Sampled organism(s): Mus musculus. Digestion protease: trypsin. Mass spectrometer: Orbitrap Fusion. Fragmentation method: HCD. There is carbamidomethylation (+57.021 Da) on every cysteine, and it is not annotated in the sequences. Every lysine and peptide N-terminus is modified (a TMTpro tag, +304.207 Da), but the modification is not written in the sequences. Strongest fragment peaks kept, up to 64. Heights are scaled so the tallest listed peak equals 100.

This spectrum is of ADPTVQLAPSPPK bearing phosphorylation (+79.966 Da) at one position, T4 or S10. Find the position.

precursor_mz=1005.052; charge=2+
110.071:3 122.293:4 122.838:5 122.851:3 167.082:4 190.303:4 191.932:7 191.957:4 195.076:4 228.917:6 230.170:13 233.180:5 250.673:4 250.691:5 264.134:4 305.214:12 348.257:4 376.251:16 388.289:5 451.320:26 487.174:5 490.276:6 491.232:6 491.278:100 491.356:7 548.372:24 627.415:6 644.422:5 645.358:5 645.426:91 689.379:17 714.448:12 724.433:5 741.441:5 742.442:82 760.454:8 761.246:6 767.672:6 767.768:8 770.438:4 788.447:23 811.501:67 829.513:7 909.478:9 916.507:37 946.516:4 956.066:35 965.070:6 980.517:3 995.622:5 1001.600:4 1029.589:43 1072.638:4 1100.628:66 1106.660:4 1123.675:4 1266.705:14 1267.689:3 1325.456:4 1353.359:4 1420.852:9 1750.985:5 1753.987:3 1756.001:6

Take b6 at 916.507, b7 at 1029.589 and b8 at 1100.628: this evidence fits S10 and not T4. S10 is the site: ADPTVQLAPS[+79.9663]PPK.

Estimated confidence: 99%
Assigned peaks: cleaved tag = 305.214; a1 = 348.257; b1 = 376.251; y1 = 451.320; b2 = 491.278; y2 = 548.372; y3-H2O = 627.415; y3 = 645.426; b4 = 689.379; y4-H3PO4 = 714.448; a5 = 760.454; b5-H2O = 770.438; b5 = 788.447; y5-H3PO4 = 811.501; y5 = 909.478; b6 = 916.507; p-H3PO4++ = 956.066; y6 = 980.517; y7-H3PO4 = 995.622; a7 = 1001.600; b7 = 1029.589; a8 = 1072.638; b8 = 1100.628; y8-H3PO4 = 1123.675; b10-H3PO4 = 1266.705; y11-H3PO4 = 1420.852